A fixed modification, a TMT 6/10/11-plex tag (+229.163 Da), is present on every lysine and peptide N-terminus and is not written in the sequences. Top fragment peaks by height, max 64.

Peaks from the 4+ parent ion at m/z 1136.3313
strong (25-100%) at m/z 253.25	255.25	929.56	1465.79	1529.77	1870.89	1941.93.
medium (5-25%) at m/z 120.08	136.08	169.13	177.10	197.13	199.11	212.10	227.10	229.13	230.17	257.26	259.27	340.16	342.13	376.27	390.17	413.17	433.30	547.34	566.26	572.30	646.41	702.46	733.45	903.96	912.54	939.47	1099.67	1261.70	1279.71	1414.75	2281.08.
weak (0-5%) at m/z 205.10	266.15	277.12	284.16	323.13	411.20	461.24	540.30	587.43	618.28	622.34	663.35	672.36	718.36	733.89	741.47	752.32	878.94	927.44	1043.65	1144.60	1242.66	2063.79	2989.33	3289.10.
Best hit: KDM[Oxidation]YMVTADPEDAPNQPEYVEVGFELGIPVSVNGK (50%); KDMYM[Oxidation]VTADPEDAPNQPEYVEVGFELGIPVSVNGK (45%)
Protein match: argininosuccinate synthase (KIW84_054050, A0A9D4WWL8)
Residues: 280-314
Interpreted peaks under the best match:
immonium F 120.08
immonium Y 136.08
internal-PV-CO 169.13
internal-GF-CO 177.10
internal-PV 197.13
internal-PE-CO 199.11
internal-GF 205.10
internal-PN 212.10
internal-PE 227.10
tag ion 230.17
internal-PVS-H2O 266.15
internal-FE 277.12
internal-PVS 284.16
internal-PNQ 340.16
internal-DPE 342.13
y1 376.27
internal-PEY 390.17
internal-APNQ 411.20
internal-ADPE 413.17
y2 433.30
y3 547.34
internal-PNQPE 566.26
b5++ 572.30
b1 587.43
internal-PEYVE 618.28
y4 646.41
b7-H2O++ 663.35
b7++ 672.36
b2 702.46
y5 733.45
y7-NH3 912.54
b12-NH3++ 927.44
y7 929.56
y9 1099.67
b6 1242.66
b7-CH4SO 1279.71
b8 1414.75
b9 1529.77
b12 1870.89
b13 1941.93
b16 2281.08

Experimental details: The analysed material came from Lathyrus oleraceus subsp. oleraceus. The protease used was trypsin. Instrument for these spectra: Q Exactive.